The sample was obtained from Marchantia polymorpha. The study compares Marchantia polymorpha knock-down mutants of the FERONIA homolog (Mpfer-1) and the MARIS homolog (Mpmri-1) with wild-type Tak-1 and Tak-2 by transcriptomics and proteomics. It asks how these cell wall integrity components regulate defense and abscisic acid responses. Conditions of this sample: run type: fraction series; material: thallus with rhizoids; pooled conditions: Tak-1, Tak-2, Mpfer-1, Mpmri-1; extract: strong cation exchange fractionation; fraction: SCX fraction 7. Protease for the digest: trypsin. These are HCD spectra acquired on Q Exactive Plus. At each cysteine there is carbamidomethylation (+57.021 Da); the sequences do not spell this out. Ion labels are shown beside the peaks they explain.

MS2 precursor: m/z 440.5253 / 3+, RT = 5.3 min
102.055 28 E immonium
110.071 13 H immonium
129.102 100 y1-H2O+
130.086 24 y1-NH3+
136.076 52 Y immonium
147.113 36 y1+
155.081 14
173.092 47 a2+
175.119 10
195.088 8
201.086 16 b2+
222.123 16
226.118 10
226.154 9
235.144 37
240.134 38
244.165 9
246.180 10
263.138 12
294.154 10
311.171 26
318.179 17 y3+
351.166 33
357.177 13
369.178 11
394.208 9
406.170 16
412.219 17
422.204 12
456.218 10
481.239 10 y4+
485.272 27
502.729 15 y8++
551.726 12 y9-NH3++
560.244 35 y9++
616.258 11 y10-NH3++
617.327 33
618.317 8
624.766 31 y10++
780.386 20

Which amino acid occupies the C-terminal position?
K (lysine).

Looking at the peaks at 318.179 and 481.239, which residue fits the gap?
With a residue mass of 163.063, tyrosine (Y) matches the gap of 163.060.

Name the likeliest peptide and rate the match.
AEDDRDHYGNK (99%)

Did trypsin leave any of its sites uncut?
1; cleavage was missed after R5.